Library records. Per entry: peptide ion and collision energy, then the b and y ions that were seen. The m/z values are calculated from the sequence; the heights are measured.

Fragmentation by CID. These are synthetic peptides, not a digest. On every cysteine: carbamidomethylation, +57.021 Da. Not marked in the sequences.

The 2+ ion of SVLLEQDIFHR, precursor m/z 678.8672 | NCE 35
300.19: 200 b3
312.18: 150 y2
344.18: 10 y5(2+)
408.21: 30 y6(2+)
413.28: 70 b4
459.25: 400 y3
472.73: 60 y7(2+)
529.27: 470 y8(2+)
542.32: 70 b5
572.33: 300 y4
585.82: 1000 y9(2+)
591.81: 20 b10(2+)
635.35: 120 y10(2+)
670.38: 320 b6
687.36: 210 y5
785.40: 100 b7
815.42: 360 y6
898.49: 40 b8
944.46: 600 y7
1045.56: 20 b9
1057.54: 250 y8
1170.63: 90 y9
1182.62: 90 b10

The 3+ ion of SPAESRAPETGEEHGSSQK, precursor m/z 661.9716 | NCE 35
256.13: 70 b3
275.17: 10 y2
322.16: 100 y6(2+)
350.17: 10 b7(2+)
362.20: 30 y3
385.17: 70 b4
386.68: 50 y7(2+)
398.70: 20 b8(2+)
449.24: 70 y4
451.20: 20 y8(2+)
463.22: 50 b9(2+)
472.20: 10 b5
479.71: 50 y9(2+)
506.26: 260 y5
513.75: 60 b10(2+)
530.24: 310 y10(2+)
542.26: 60 b11(2+)
594.76: 40 y11(2+)
606.78: 50 b12(2+)
628.30: 110 b6
643.32: 360 y6
671.30: 30 b13(2+)
678.80: 20 y13(2+)
699.34: 150 b7
739.83: 220 b14(2+)
756.86: 30 y14(2+)
768.34: 90 b15(2+)
772.36: 120 y7
800.37: 580 y15(2+)
811.86: 130 b16(2+)
855.37: 160 b17(2+)
864.89: 550 y16(2+)
900.41: 1000 y17(2+)
901.40: 280 y8
919.40: 390 b18(2+)
925.44: 230 b9
948.94: 60 y18(2+)
958.42: 130 y9
1026.49: 40 b10
1059.47: 70 y10
1083.51: 20 b11
1212.55: 50 b12
1285.57: 20 y12
1341.59: 70 b13

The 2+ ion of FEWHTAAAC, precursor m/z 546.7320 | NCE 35
179.05: 330 y1
250.09: 300 y2
277.12: 140 b2
315.64: 20 y6(2+)
321.12: 80 y3
392.16: 30 y4
408.68: 10 y7(2+)
422.19: 20 b7(2+)
457.71: 90 b8(2+)
463.20: 30 b3
473.20: 70 y8(2+)
493.21: 130 y5
600.26: 90 b4
630.27: 60 y6
701.30: 70 b5
772.34: 210 b6
816.35: 490 y7
843.38: 550 b7
914.42: 1000 b8
945.39: 20 y8

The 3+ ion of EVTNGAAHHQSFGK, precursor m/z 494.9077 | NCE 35
420.71: 111 y7(2+)
456.23: 222 y8(2+)
520.26: 778 y10(2+)
577.28: 556 y11(2+)
627.80: 1000 y12(2+)

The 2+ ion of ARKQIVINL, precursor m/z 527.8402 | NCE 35
228.15: 240 b2
246.14: 380 y2
348.73: 80 b6(2+)
356.24: 120 b3
359.23: 180 y3
405.27: 540 b7(2+)
414.27: 10 y7(2+)
458.30: 50 y4
462.29: 770 b8(2+)
484.30: 90 b4
571.38: 10 y5
597.38: 300 b5
696.45: 660 b6
699.44: 20 y6
809.54: 1000 b7
827.53: 30 y7
923.58: 30 b8

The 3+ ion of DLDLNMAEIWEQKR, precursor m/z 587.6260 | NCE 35
229.12: 83 b2
344.15: 73 b3
457.23: 52 b4
494.76: 21 y7(2+)
530.28: 42 y8(2+)
560.32: 31 y4
571.27: 21 b5
595.80: 31 y9(2+)
652.82: 146 y10(2+)
702.31: 21 b6
709.37: 323 y11(2+)
766.88: 1000 y12(2+)

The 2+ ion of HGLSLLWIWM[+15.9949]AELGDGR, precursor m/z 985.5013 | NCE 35
308.17: 83 b3
395.20: 125 b4
404.19: 125 y4
508.29: 417 b5
517.27: 250 y5
525.74: 417 y9(2+)
582.28: 42 y10(2+)
621.37: 1000 b6
627.33: 83 b10(2+)
646.32: 250 y6
675.32: 42 y11(2+)
717.35: 417 y7
727.37: 125 b12(2+)
731.86: 42 y12(2+)
783.91: 125 b13(2+)
788.40: 42 y13(2+)
807.45: 542 b7
812.42: 83 b14(2+)
831.92: 42 y14(2+)
864.39: 375 y8
869.93: 125 b15(2+)
898.45: 125 b16(2+)
916.97: 83 y16(2+)
920.54: 792 b8
1050.47: 875 y9
1106.61: 250 b9
1163.55: 625 y10
1253.65: 125 b10
1324.69: 125 b11
1349.63: 875 y11
1453.73: 125 b12
1462.71: 375 y12
1566.81: 83 b13
1575.80: 42 y13
1662.83: 208 y14
1738.86: 167 b15
1775.91: 83 y15
1832.94: 83 y16

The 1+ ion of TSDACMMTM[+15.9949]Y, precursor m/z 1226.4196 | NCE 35
430.16: 38 y3
535.18: 38 b5
561.20: 96 y4
666.22: 96 b6
692.25: 231 y5
797.26: 231 b7
852.28: 231 y6
898.31: 173 b8
923.31: 96 y7
1038.34: 58 y8
1045.35: 1000 b9

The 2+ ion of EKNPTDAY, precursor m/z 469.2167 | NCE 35
182.08: 1000 y1
253.12: 469 y2
258.14: 16 b2
368.15: 219 y3
372.19: 31 b3
378.68: 78 b7(2+)
566.25: 359 y5
570.29: 31 b5
680.29: 203 y6
685.32: 62 b6
756.35: 156 b7

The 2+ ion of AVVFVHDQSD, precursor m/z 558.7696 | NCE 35
171.11: 130 b2
221.08: 150 y2
270.18: 250 b3
327.19: 20 b6(2+)
349.14: 20 y3
384.71: 20 b7(2+)
417.25: 120 b4
424.18: 20 y7(2+)
448.73: 40 b8(2+)
464.16: 120 y4
473.72: 580 y8(2+)
492.25: 1000 b9(2+)
516.32: 140 b5
523.25: 60 y9(2+)
601.22: 200 y5
653.38: 90 b6
700.29: 280 y6
768.40: 50 b7
847.36: 750 y7
896.46: 480 b8
946.43: 730 y8
983.49: 110 b9

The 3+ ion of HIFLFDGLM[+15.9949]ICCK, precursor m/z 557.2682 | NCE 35
290.63: 125 y4(2+)
307.14: 156 y2
364.15: 438 y5(2+)
387.20: 125 b6(2+)
415.71: 62 b7(2+)
420.69: 62 y6(2+)
449.20: 688 y7(2+)
467.17: 938 y3
472.26: 406 b8(2+)
506.72: 188 y8(2+)
511.30: 219 b4
545.77: 781 b9(2+)
580.26: 969 y4
602.32: 438 b10(2+)
658.37: 156 b5
682.33: 188 b11(2+)
710.33: 31 y11(2+)
727.29: 1000 y5
762.35: 375 b12(2+)
773.40: 125 b6
830.42: 406 b7
897.40: 31 y7
943.50: 219 b8
1090.54: 156 b9